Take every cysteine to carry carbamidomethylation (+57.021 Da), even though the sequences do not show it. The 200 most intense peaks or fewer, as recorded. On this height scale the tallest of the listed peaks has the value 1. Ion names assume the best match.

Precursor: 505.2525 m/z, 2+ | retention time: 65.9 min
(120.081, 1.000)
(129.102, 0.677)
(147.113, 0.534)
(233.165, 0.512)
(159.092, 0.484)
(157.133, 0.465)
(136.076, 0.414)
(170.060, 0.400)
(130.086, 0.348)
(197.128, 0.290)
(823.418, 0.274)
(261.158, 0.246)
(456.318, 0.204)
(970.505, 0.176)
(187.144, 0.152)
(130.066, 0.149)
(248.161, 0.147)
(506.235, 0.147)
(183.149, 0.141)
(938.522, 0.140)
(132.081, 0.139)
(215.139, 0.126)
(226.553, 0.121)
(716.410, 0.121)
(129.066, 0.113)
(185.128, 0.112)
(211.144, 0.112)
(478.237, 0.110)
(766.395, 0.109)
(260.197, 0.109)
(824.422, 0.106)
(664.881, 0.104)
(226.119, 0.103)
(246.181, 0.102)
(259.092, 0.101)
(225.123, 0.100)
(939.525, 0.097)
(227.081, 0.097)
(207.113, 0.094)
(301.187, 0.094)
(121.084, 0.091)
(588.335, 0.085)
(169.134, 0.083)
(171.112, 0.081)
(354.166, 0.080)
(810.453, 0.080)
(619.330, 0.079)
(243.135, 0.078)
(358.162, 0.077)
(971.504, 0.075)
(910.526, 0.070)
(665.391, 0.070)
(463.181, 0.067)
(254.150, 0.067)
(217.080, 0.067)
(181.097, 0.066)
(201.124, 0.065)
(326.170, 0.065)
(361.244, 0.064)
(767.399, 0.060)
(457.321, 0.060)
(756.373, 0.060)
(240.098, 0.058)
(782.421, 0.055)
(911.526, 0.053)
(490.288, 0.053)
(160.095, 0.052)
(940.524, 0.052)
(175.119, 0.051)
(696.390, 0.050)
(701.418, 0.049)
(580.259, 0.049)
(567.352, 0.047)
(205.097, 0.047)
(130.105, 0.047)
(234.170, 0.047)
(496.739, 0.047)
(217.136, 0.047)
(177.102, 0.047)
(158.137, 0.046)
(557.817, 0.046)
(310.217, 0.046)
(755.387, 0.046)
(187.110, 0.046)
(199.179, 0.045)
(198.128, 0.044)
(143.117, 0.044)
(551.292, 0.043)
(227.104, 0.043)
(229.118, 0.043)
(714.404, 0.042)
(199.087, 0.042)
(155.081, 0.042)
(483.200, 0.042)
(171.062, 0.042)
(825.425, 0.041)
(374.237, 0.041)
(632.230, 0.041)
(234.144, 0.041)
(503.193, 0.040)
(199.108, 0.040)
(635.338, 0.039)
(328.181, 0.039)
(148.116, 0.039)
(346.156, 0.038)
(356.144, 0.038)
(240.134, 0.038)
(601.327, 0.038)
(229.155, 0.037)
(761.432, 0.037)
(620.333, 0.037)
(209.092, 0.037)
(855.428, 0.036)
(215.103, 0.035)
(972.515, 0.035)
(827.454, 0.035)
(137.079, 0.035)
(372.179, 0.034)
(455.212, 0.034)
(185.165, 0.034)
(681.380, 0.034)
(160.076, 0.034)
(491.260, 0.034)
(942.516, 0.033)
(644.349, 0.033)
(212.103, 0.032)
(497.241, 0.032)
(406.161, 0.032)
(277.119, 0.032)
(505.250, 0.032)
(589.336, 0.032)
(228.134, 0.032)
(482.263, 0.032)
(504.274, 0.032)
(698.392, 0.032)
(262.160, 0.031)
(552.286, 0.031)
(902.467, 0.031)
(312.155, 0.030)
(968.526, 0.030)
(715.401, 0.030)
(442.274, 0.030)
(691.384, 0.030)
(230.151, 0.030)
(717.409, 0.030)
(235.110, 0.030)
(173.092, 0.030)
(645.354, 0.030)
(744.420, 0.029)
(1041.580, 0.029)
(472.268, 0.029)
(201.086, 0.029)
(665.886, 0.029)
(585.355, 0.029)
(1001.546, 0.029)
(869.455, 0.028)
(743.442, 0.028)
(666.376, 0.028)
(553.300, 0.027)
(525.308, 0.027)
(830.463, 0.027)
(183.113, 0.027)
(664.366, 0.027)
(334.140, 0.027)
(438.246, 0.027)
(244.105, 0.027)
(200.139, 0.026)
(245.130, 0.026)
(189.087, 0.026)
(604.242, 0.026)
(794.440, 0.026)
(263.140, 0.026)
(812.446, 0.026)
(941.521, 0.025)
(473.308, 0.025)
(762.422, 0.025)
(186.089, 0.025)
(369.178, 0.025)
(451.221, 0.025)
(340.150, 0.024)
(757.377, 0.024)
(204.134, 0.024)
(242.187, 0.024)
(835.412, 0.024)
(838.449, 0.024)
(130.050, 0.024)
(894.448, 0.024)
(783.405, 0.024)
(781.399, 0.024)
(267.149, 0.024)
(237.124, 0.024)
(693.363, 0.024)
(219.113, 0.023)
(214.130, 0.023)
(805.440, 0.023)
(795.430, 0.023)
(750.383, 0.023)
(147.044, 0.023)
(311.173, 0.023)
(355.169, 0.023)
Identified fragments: 147.11 = y1 | 248.16 = y2 | 361.24 = y3 | 490.29 = y4 | 619.33 = y5 | 766.40 = y6 | 823.42 = y7 | 244.11 = b2 | 129.10 = y1-18 | 130.09 = y1-17 | 230.15 = y2-18 | 601.33 = y5-18 | 496.74 = parent-17(2+) | 505.25 = parent(2+) | 334.14 = int GFE | 354.17 = int EEI-18 | 372.18 = int EEI | 406.16 = int FEE | 463.18 = int GFEE | 120.08 = imm. F | 159.09 = imm. W | 121.08 = imm. F 13C | 148.12 = y1 13C | 160.10 = imm. W 13C | 355.17 = int EEI-18 13C | 497.24 = parent-17(2+) 13C | 620.33 = y5 13C | 767.40 = y6 13C | 824.42 = y7 13C | 825.43 = y7 13C2
Possible identities:
* WGFEEITK [0.99]
Calculated monoisotopic mass: 1008.4916 Da | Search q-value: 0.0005 | Protein: Fe-S-cluster redox enzyme (Ferpe_0087, H9U9Q6) | Position in protein: 193-200 | Order not fixed by the main ion series: none

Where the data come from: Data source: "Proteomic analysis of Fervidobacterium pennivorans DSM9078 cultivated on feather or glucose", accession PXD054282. The sample analysed here came from Fervidobacterium pennivorans DSM 9078. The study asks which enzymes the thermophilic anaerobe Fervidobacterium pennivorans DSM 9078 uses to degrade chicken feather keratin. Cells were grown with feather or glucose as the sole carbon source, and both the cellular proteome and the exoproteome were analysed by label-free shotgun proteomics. Sample details: strain: DSM 9078; genome: CP003260. Proteins were digested with trypsin. Spectra from Orbitrap Exploris 480.